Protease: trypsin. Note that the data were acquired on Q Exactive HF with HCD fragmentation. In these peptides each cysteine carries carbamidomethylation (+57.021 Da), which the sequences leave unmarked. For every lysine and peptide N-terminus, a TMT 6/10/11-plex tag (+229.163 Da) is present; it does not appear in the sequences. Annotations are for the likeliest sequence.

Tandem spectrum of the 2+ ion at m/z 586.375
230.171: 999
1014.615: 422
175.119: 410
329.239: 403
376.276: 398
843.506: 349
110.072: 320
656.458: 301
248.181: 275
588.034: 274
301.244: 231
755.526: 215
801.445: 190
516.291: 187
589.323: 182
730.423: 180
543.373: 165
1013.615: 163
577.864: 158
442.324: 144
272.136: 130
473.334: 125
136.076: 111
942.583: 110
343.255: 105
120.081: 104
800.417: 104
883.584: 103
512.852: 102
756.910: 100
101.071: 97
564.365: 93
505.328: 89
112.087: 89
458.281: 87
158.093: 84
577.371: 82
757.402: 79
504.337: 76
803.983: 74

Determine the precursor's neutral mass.
Take the m/z, subtract 1.00728, multiply what remains by 2, and you get 1170.735 Da.

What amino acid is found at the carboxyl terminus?
Residue: arginine (R).

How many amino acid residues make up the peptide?
It contains 8 residues.

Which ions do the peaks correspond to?
175.119 is y1, 516.291 is y4, 730.423 is y6, 843.506 is y7, 329.239 is b1, 442.324 is b2, 543.373 is b3, 656.458 is b4, 755.526 is b5, 883.584 is b6, 158.093 is y1-NH3, 272.136 is y2-NH3, 301.244 is a1, 577.371 is precursor-H2O++, 577.864 is precursor-NH3++, 101.071 is immonium Q, 112.087 is immonium R-NH3, 230.171 is tag ion

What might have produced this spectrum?
VITLVQNR - secure, 99%

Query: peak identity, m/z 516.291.
The peak at m/z 516.291 is y4: the last 4 residues (VQNR), charge 1+.

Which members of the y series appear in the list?
y1, y4, y6 and y7.